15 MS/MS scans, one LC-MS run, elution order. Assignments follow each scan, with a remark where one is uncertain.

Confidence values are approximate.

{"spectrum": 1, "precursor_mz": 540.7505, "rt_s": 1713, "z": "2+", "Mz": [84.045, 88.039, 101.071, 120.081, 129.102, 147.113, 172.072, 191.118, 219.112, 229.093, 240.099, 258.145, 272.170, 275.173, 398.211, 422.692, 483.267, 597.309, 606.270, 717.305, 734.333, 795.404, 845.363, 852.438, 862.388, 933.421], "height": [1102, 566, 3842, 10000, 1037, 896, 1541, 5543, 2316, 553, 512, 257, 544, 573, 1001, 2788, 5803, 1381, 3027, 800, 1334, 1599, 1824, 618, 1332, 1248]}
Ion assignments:
imm. E-H2O 84.045
imm. D 88.039
imm. Q 101.071
imm. F 120.081
y1-H2O 129.102
y1 147.113
a2 191.118
b2 219.112
y2-NH3 258.145
y2 275.173
y7-H2O++ 422.692
y5 606.270
y6-NH3 717.305
y6 734.333
y7-NH3 845.363
y7 862.388
y8 933.421
Best candidate: FAQQSDEQK
Reliability: 0.99
Lower-ranked matches: none in contention
Molecular formula: C45H69N13O18; Explained intensity: 74%; Backbone bonds with an ion: 6 of 8; Neutral mass: 1079.486 Da; Residues whose order the peaks leave open: S5-E7
Likely co-fragmented peptide: NGGGPTNPNPR, charge 2, m/z 540.76; its peaks: b2 172.072, b3 229.093, y2 272.170, y4 483.267, y5 597.309, y7 795.404

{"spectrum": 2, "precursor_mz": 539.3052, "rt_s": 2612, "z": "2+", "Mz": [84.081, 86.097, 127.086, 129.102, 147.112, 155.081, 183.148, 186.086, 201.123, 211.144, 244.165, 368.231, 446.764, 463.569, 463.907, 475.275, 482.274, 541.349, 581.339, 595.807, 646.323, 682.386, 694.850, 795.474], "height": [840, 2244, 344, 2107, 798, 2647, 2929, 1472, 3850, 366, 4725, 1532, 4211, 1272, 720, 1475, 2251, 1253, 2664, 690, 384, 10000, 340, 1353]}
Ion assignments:
imm. K-NH3 84.081
imm. L/I 86.097
internal-GP-CO 127.086
y1-H2O 129.102
y1 147.112
internal-GP 155.081
internal-PI-CO 183.148
b3 186.086
internal-TV 201.123
internal-PI 211.144
y2 244.165
y8++ 446.764
y9++ 475.275
y4 482.274
y5 581.339
y6 682.386
y7 795.474
Best candidate: AGGPITVTHPK
Reliability: 0.75
Lower-ranked matches: AGGPLTVTHPK (confidence 0.25)
Neutral mass: 1076.596 Da

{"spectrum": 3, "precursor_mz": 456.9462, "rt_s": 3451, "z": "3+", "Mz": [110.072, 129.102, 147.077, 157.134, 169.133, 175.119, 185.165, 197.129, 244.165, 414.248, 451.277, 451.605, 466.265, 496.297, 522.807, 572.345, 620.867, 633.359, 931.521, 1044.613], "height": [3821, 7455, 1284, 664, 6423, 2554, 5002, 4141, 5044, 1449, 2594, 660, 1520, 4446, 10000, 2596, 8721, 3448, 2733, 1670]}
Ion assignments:
imm. H 110.072
internal-PV-CO 169.133
y1 175.119
internal-PV 197.129
y11+++ 414.248
parent-NH3+++ 451.277
y8++ 466.265
y4 496.297
y9++ 522.807
y10++ 572.345
y11++ 620.867
y5 633.359
y8 931.521
y9 1044.613
Best candidate: KPVLGQLHHLAR
Reliability: 0.99
Lower-ranked matches: none in contention
Molecular formula: C62H105N21O14; Explained intensity: 74%; Backbone bonds with an ion: 7 of 11; Neutral mass: 1367.817 Da; Residues whose order the peaks leave open: G5-L7, H9-A11

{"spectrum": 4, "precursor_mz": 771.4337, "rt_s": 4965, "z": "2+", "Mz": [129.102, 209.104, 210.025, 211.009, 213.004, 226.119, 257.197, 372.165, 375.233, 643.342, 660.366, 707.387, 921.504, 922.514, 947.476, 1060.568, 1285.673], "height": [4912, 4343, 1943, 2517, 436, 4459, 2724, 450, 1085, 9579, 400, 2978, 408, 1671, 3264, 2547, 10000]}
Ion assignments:
internal-PQ 226.119
b2 257.197
y3 375.233
y12++ 643.342
y6 660.366
y13++ 707.387
y9 947.476
y10 1060.568
y12 1285.673
Best candidate: KKPQISAEGLDISR
Reliability: 0.90
Lower-ranked matches: none in contention
Molecular formula: C66H116N20O22; Explained intensity: 69%; Backbone bonds with an ion: 6 of 13; Neutral mass: 1540.853 Da; Residues whose order the peaks leave open: P3-Q4, S6-E8, G9-D11, I12-R14

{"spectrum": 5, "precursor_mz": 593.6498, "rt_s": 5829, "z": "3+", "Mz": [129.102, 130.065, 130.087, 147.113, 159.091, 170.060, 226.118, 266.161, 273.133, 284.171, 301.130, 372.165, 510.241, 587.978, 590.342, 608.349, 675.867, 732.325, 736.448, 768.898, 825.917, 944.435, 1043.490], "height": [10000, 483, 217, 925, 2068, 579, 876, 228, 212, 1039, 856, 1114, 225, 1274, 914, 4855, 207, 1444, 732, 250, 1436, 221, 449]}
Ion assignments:
y1-H2O 129.102
y1-NH3 130.087
y1 147.113
imm. W 159.091
b2-NH3 226.118
y2-H2O 266.161
internal-NW-CO 273.133
y2 284.171
internal-NW 301.130
internal-NWA 372.165
parent-NH3+++ 587.978
y5 608.349
y11++ 675.867
y6 736.448
y12++ 768.898
y13++ 825.917
b7 944.435
b8 1043.490
Best candidate: KNWAWEEVKPQVHK
Reliability: 0.99
Lower-ranked matches: none in contention
Molecular formula: C83H123N23O21; Explained intensity: 88%; Backbone bonds with an ion: 8 of 13; Neutral mass: 1777.928 Da; Residues whose order the peaks leave open: A4-E7, P10-V12

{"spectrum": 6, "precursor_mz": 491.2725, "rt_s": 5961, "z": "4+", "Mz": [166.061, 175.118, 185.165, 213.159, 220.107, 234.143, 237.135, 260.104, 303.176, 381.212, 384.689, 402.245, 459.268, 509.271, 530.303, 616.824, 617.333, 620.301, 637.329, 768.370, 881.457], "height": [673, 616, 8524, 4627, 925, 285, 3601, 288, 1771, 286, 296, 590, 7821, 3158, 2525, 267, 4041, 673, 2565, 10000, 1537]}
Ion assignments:
y1 175.118
b2 237.135
y2 303.176
y3 402.245
y4 459.268
y5 530.303
b11++ 616.824
y6 617.333
Best candidate: VHQGFDHKLVALSAGVQR
Reliability: 0.90
Lower-ranked matches: none in contention
Molecular formula: C87H140N28O24; Explained intensity: 39%; Backbone bonds with an ion: 8 of 17; Neutral mass: 1961.061 Da; Residues whose order the peaks leave open: V1-H2, Q3-A11
Likely co-fragmented peptide: VLMQGAFSK, charge 2, m/z 490.77; its peaks: b2 213.159, y2 234.143, y3 381.212, y5 509.271, y6 637.329, y7 768.370, y8 881.457

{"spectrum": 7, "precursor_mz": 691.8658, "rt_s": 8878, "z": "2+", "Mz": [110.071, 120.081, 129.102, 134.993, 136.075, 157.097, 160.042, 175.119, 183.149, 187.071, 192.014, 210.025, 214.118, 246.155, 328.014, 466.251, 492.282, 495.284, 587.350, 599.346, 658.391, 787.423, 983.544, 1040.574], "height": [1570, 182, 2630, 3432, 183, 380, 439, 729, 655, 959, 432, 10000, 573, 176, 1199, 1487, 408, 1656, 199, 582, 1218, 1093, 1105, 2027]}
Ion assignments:
a2 129.102
b2 157.097
y1 175.119
b3 214.118
y2 246.155
y9++ 492.282
y5 587.350
y6 658.391
y7 787.423
y9 983.544
y10 1040.574
Best candidate: GVGEGPVEAIVEAR
Reliability: 0.99
Lower-ranked matches: none in contention
Molecular formula: C59H99N17O21; Explained intensity: 32%; Backbone bonds with an ion: 9 of 13; Neutral mass: 1381.717 Da; Residues whose order the peaks leave open: G1-V2, P6-V7, I10-E12

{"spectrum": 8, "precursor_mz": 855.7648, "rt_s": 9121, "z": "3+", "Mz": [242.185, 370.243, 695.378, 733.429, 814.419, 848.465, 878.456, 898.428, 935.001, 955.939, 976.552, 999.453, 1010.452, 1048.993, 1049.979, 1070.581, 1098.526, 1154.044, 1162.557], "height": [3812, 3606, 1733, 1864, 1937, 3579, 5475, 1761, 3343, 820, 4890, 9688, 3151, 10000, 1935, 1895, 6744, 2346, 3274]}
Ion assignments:
b2 242.185
b3 370.243
y13++ 695.378
y7 733.429
y8 848.465
y16++ 898.428
y17++ 955.939
y9 976.552
y18++ 999.453
y19++ 1048.993
y20++ 1098.526
y21-NH3++ 1154.044
y21++ 1162.557
Best candidate: LKQVVSDC[Carbamidomethyl]MDGENIKDAGGFILR
Reliability: 0.90
Lower-ranked matches: none in contention
Molecular formula: C109H181N31O36S2; Explained intensity: 75%; Backbone bonds with an ion: 10 of 22; Neutral mass: 2564.273 Da; Residues whose order the peaks leave open: L1-K2, C8-D10, G11-I14, A17-R23

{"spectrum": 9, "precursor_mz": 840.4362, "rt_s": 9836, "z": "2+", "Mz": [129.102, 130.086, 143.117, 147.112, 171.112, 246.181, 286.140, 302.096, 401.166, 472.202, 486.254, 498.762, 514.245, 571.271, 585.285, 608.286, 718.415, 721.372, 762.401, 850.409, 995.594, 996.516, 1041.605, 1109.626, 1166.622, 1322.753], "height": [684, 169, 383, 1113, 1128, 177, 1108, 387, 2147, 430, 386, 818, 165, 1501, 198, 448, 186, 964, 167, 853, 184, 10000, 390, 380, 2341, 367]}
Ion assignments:
y1-H2O 129.102
y1-NH3 130.086
a2 143.117
y1 147.112
b2 171.112
b3 286.140
internal-ADD 302.096
b4 401.166
a5 486.254
y8++ 498.762
b5 514.245
b6 571.271
internal-PHELM 608.286
internal-PHELML 721.372
y6 762.401
y8 996.516
y10 1166.622
Best candidate: VADDLGIPHELMLEK
Reliability: 0.99
Lower-ranked matches: none in contention
Molecular formula: C74H122N18O24S; Explained intensity: 88%; Backbone bonds with an ion: 8 of 14; Neutral mass: 1678.858 Da; Residues whose order the peaks leave open: V1-A2, P8-H9, E10-E14

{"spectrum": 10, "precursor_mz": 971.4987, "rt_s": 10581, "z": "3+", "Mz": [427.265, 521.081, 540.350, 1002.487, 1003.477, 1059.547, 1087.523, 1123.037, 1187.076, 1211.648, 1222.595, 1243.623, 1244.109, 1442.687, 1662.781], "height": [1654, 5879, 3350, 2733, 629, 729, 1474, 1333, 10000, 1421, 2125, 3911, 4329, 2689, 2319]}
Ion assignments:
b5 427.265
b6 540.350
y19++ 1002.487
y9 1059.547
y21++ 1087.523
y22++ 1123.037
y24++ 1187.076
y10 1222.595
y25++ 1243.623
y12 1442.687
y14 1662.781
Best candidate: GKGALIGAAAVGAAAAGYGYYADKQEAELR
Reliability: 0.90
Lower-ranked matches: none in contention
Molecular formula: C129H202N36O41; Explained intensity: 73%; Backbone bonds with an ion: 9 of 29; Neutral mass: 2911.474 Da; Residues whose order the peaks leave open: G1-L5, G7-A8, A10-V11, G12-A16, G17-Y18, G19-Y20, A22-R30

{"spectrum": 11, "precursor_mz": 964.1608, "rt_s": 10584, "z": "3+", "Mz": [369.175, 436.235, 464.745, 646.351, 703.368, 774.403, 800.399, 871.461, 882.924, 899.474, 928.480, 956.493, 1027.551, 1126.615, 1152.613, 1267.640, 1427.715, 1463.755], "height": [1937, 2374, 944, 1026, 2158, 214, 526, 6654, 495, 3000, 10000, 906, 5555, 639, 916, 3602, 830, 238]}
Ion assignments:
internal-GPVD 369.175
y9++ 436.235
y10++ 464.745
y6 646.351
y7 703.368
y8 774.403
b6 800.399
y9 871.461
b16++ 882.924
b7 899.474
y10 928.480
b8 956.493
y11 1027.551
y12 1126.615
b10 1152.613
b11 1267.640
y15 1427.715
b13 1463.755
Best candidate: GRFIYYVGPVDPVGDEVVGPAGPTTATR
Reliability: 0.90
Lower-ranked matches: none in contention
Molecular formula: C131H200N34O40; Explained intensity: 100%; Backbone bonds with an ion: 13 of 27; Neutral mass: 2889.461 Da; Residues whose order the peaks leave open: G1-Y6, P9-V10, P12-V13, G14-E16, P23-R28

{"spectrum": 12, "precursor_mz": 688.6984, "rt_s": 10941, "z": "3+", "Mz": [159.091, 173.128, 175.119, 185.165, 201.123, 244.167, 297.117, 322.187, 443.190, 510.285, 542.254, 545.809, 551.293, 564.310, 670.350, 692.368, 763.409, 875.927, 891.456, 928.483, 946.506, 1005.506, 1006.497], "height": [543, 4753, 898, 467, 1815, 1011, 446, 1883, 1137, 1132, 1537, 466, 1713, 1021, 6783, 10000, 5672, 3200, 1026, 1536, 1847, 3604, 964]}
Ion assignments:
y1 175.119
y2 322.187
y10-NH3++ 551.293
y4 564.310
y6 692.368
y7 763.409
y8 891.456
b10-H2O 928.483
b10 946.506
y9 1005.506
Best candidate: GVGDKLFAGTINQAGALEFR
Reliability: 0.90
Lower-ranked matches: none in contention
Molecular formula: C92H146N26O28; Explained intensity: 55%; Backbone bonds with an ion: 8 of 19; Neutral mass: 2063.073 Da; Residues whose order the peaks leave open: G1-T10, G15-A16, L17-E18

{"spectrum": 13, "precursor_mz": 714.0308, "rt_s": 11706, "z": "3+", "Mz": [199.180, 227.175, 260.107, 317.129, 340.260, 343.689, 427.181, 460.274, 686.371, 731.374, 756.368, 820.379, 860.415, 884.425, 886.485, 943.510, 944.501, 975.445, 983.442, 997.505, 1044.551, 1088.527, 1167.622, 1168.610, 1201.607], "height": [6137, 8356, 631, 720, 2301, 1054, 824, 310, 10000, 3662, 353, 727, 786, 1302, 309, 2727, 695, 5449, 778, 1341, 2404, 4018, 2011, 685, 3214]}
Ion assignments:
y6++ 343.689
internal-PEAE 427.181
y4 460.274
y6 686.371
b8 820.379
y8 886.485
y9 943.510
b9 983.442
y10 1044.551
Best candidate: AAGYTNIEYLTGSLPEAELK
Reliability: 0.45
Lower-ranked matches: AAGYTNIEYLTGSIPEAELK (confidence 0.45)
Neutral mass: 2139.071 Da

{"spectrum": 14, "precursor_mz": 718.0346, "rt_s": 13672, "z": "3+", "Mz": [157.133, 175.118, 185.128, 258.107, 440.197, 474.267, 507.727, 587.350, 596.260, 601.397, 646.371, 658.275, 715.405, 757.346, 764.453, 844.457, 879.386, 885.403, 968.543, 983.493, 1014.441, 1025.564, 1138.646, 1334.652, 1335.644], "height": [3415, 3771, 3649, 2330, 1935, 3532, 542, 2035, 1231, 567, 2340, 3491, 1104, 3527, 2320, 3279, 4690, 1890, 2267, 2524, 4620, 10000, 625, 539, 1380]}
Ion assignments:
internal-QE 258.107
b8++ 507.727
y5 601.397
b5 658.275
b6 757.346
y6 764.453
b7 885.403
y8 968.543
b8 1014.441
y9 1025.564
y10 1138.646
Best candidate: VHNFC[Carbamidomethyl]VQELGGFYLDIIK
Reliability: 0.90
Lower-ranked matches: none in contention
Molecular formula: C100H150N24O27S; Explained intensity: 48%; Backbone bonds with an ion: 8 of 17; Neutral mass: 2151.082 Da; Residues whose order the peaks leave open: V1-C5, G11-F12, L14-K18

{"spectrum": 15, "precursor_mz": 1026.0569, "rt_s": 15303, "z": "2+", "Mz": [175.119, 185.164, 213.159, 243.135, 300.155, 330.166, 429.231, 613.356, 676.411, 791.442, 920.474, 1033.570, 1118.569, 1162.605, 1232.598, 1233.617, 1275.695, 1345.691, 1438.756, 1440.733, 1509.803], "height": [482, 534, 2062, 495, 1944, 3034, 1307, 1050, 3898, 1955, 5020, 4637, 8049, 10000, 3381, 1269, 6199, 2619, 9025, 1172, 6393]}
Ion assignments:
y1 175.119
a2 185.164
b2 213.159
internal-LE 243.135
internal-DLA 300.155
internal-LTD 330.166
b4 429.231
b6 613.356
y6 676.411
y7 791.442
y8 920.474
y9 1033.570
y10 1162.605
y11 1275.695
y12 1438.756
y13 1509.803
Best candidate: VLTDLAYLEIEDGAFILR
Reliability: 0.99
Lower-ranked matches: none in contention
Molecular formula: C95H151N21O29; Explained intensity: 78%; Backbone bonds with an ion: 11 of 17; Neutral mass: 2050.099 Da; Residues whose order the peaks leave open: V1-L2, T3-D4, G13-L17

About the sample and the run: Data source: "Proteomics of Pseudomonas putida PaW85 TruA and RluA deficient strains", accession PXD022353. Species: Pseudomonas putida KT2440. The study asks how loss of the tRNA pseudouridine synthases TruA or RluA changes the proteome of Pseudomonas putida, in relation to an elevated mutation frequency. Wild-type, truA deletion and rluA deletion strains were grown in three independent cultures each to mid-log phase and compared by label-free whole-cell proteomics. Sample details: strain: PaW85 (KT2440 isogenic); material: whole cells; genotype: rluA deletion; medium: M9 glucose + casamino acids; time: mid-log phase. Digested with trypsin. Tandem mass spectra were obtained on LTQ Orbitrap XL.